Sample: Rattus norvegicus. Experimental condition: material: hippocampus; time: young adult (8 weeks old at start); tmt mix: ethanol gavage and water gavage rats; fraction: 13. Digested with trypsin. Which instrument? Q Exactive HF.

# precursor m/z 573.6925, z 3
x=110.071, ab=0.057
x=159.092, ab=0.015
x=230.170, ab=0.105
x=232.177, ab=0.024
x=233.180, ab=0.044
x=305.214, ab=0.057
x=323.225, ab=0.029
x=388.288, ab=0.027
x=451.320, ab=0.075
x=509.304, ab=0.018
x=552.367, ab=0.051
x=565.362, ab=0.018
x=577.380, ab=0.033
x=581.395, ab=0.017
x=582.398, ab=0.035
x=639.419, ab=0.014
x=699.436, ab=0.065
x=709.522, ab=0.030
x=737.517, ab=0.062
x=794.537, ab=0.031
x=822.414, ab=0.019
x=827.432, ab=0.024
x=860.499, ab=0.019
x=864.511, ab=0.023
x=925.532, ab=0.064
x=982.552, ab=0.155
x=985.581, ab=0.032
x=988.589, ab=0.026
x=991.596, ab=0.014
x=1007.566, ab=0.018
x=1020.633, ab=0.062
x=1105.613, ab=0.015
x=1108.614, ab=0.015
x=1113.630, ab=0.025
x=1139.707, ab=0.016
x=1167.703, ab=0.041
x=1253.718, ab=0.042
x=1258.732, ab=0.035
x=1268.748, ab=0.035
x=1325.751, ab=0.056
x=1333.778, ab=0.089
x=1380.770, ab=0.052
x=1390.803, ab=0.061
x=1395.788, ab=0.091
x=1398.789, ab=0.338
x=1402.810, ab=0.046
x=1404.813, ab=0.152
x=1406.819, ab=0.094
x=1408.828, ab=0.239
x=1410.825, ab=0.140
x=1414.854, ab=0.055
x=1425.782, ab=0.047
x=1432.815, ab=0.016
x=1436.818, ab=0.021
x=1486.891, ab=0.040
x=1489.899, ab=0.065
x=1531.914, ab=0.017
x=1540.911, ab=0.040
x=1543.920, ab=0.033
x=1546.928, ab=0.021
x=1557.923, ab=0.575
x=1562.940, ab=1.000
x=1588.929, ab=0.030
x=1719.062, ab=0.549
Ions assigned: whole tag = 305.214 | y1 = 451.320 | y2 = 552.367 | y3 = 699.436 | a1 = 709.522 | b1 = 737.517 | b2 = 794.537 | y5 = 925.532 | y6 = 982.552 | b4 = 1020.633 | a5 = 1139.707 | b5 = 1167.703 | b6 = 1268.748 | p = 1719.062
Proposed peptides: {"(+304.21)-K(+304.21)GPEFTK(+304.21)": "fairly confident"}
Modifications: a TMTpro tag on the N-terminus, a TMTpro tag on K1 and a TMTpro tag on K7 | Theoretical neutral mass: 1718.0548 Da | Intensity explained: 24% | Organism: Rattus norvegicus | Measured neutral mass: 1718.056 Da | Stretches of unproven order: P3-E4